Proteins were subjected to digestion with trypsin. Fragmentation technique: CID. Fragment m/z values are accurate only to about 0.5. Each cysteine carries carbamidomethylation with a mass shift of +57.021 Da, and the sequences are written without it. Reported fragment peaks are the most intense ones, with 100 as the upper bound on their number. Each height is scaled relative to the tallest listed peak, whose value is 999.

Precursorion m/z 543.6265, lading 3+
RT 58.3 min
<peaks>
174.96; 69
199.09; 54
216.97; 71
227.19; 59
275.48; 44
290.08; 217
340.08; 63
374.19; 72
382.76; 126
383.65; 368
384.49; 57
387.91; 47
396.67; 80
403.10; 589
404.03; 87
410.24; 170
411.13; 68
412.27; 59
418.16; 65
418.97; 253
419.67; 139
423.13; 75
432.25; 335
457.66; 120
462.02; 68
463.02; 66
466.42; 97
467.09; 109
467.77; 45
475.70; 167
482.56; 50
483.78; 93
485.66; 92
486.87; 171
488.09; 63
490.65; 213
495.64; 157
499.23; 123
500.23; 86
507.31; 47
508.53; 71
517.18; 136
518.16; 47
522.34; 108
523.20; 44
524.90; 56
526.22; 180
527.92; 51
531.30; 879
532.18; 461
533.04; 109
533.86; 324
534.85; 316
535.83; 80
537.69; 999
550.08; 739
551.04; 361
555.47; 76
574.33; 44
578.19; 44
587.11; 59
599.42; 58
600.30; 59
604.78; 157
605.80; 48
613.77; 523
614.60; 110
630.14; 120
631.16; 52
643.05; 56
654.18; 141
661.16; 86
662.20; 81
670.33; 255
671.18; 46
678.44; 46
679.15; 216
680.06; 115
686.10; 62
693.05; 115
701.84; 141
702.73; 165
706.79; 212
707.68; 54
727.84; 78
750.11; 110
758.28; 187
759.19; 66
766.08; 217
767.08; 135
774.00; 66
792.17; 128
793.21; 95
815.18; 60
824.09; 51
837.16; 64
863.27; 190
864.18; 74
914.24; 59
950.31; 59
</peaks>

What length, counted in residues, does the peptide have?
The peptide has 14 residues.

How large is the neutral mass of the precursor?
1627.858 Da, found by subtracting 1.00728 from the m/z and multiplying the difference by 3.

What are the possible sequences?
LLVHESIASEFLDR
Match probability: 99%

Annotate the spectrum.
174.96 (y1) | 290.08 (y2) | 403.10 (y3) | 550.08 (y4) | 766.08 (y6) | 383.65 (y6++) | 837.16 (y7) | 418.97 (y7++) | 701.84 (y12++) | 758.28 (y13++) | 396.67 (b7++) | 863.27 (b8) | 432.25 (b8++) | 613.77 (b11++) | 670.33 (b12++) | 727.84 (b13++) | 531.30 (b10-H2O++) | 604.78 (b11-H2O++) | 199.09 (a2) | 475.70 (y8++ or b9++) | 679.15 (y5 or b6) | 537.69 (precursor-H2O+++) | 404.03 (y3 isotope) | 551.04 (y4 isotope) | 767.08 (y6 isotope) | 864.18 (b8 isotope)

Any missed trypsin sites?
No missed cleavages.